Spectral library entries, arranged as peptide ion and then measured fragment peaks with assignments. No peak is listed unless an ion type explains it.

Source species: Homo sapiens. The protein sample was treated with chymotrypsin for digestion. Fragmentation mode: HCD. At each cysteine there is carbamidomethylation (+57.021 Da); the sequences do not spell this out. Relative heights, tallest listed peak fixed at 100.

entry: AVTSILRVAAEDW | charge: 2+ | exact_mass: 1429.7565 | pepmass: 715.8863
143.118=75 "a2"
159.091=61 "imm W"
171.113=61 "b2"
205.097=76 "y1"
316.114=23 "int(AED)"
320.124=83 "y2"
741.461=47 "b7"
846.410=33 "y7"
883.571=28 "a9"
911.566=88 "b9"
959.493=84 "y8"
982.602=50 "b10"
1072.578=32 "y9"
1111.645=97 "b11"
1159.607=61 "y10"
1226.671=100 "b12"
1260.656=85 "y11"
Conf.: secure, 99%

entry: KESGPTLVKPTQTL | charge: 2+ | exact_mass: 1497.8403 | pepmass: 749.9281
171.113=20 "int(PT-CO)"
199.108=18 "int(PT)"
233.149=20 "y2"
240.134=46 "b2-H2O"
258.145=25 "b2"
327.166=22 "b3-H2O"
345.177=19 "b3"
428.214=23 "int(PTQT)"
559.308=83 "y5"
675.374=20 "b13-H2O²⁺"
687.403=70 "y6"
713.383=34 "b7"
740.922=57 "p-H2O²⁺"
741.421=64 "p-NH3²⁺"
786.472=32 "y7"
812.451=100 "b8"
940.545=74 "b9"
1097.656=40 "y10"
1154.676=29 "y11"
1241.708=63 "y12"
1370.749=34 "y13"
Conf.: secure, 99%